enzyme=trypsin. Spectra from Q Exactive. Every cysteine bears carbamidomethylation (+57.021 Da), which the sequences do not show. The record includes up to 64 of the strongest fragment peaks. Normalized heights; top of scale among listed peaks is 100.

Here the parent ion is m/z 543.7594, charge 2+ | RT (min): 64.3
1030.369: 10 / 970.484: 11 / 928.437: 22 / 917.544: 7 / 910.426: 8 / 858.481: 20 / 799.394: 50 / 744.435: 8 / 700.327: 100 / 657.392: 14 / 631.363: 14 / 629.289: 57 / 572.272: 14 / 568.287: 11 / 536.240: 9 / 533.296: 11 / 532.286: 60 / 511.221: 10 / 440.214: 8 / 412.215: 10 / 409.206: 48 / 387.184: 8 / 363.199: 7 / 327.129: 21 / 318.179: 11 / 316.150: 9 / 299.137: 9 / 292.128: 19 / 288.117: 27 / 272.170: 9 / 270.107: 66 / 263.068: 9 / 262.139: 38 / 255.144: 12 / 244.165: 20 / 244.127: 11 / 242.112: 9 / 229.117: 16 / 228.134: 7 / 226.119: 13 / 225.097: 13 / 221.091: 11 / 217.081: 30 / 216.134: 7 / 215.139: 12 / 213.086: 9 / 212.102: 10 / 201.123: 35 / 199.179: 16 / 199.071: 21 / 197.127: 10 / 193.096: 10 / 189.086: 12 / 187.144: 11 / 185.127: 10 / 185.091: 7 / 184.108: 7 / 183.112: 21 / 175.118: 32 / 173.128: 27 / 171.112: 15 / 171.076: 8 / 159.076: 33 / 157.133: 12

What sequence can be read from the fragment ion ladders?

The precursor is at m/z 543.7594, its charge is 2+, and its neutral mass is 1085.504 Da.

y series, read from the C-terminus, starting from water plus a proton (19.018):
y2 262.139: +243.121 = a gap that fits D + K, or R + S (order open)
y3 409.206: +147.067 = F
y4 572.272: +163.066 = Y
y5 629.289: +57.017 = G
y6 700.327: +71.038 = A
y7 799.394: +99.067 = V
y8 928.437: +129.043 = E
Between the last y ion and the whole peptide (MH+): 158.07 = a gap that fits A + S, or G + T (order open)

The b series is read from the N-terminus and starts from a proton (1.007):
b2 159.076: +158.069 = a gap that fits A + S, or G + T (order open)
b3 288.117: +129.041 = E
b4 387.184: +99.067 = V

Together the steps give [158.069 Da]EVAGYF[243.121 Da], with each open stretch written as its mass.

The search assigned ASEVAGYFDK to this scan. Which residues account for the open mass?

158.069: AS, 158.069 by calculation
243.121: DK, 243.122 by calculation
Total: 1085.503 Da calculated, 1085.504 Da from the precursor.

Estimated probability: 99%
Fragment assignments: b2 at 159.076 | internal-VA at 171.112 | internal-SE-CO at 189.086 | internal-GY-CO at 193.096 | internal-SE-H2O at 199.071 | internal-EV-CO at 201.123 | internal-SE at 217.081 | internal-GY at 221.091 | internal-VAG at 228.134 | internal-EV at 229.117 | y2-H2O at 244.127 | y2 at 262.139 | b3-H2O at 270.107 | b3 at 288.117 | internal-AGY at 292.128 | internal-SEV at 316.150 | b4 at 387.184 | y3 at 409.206 | b5-H2O at 440.214 | y4 at 572.272 | y5 at 629.289 | y6 at 700.327 | y7 at 799.394 | y8-H2O at 910.426 | y8 at 928.437